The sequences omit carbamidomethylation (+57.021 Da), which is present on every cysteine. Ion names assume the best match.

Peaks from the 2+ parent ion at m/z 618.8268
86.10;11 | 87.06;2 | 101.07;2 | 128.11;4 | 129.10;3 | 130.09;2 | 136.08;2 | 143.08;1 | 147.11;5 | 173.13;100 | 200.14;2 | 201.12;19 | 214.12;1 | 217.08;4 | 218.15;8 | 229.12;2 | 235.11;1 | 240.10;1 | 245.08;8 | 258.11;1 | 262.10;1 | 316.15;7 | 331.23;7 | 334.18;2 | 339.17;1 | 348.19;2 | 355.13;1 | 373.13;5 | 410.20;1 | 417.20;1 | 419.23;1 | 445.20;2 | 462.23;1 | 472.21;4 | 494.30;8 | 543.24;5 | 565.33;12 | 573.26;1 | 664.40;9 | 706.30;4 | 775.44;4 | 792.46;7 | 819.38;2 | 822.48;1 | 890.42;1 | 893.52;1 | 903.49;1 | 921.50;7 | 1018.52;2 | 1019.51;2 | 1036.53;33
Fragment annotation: 86.10 = imm. L/I, 101.07 = imm. Q, 129.10 = y1-18, 130.09 = y1-17, 136.08 = imm. Y, 147.11 = y1, 173.13 = a2, 200.14 = y2-18, 201.12 = b2, 217.08 = internal DE-28, 218.15 = y2, 229.12 = internal ID, 235.11 = internal AY, 240.10 = internal EQ-18, 245.08 = internal DE, 258.11 = internal EQ, 316.15 = b3, 331.23 = y3, 334.18 = internal VAY, 348.19 = internal AYL, 355.13 = internal DEQ-18, 373.13 = internal DEQ, 419.23 = internal AYLA, 445.20 = b4, 472.21 = internal DEQV, 494.30 = y4, 565.33 = y5, 664.40 = y6, 775.44 = y7-17, 792.46 = y7, 903.49 = y8-18, 921.50 = y8, 1018.52 = y9-18, 1019.51 = b9, 1036.53 = y9
Assignment: SIDEQVAYLAK
P(correct): 99%
Could also be: none in contention
Mods: none; Calculated mass: 1235.6398 Da; Precursor mass error: -0.6 ppm; Explained intensity: 90%; Cleavages seen: 9 of 10; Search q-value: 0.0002; Stretches of unproven order: S1-I2

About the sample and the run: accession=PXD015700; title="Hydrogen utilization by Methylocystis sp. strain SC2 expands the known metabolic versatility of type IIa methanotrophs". Biological source: Methylocystis hydrogenophila. Sample details: strain: SC2; material: cells. Enzyme: trypsin. Instrument | Q Exactive.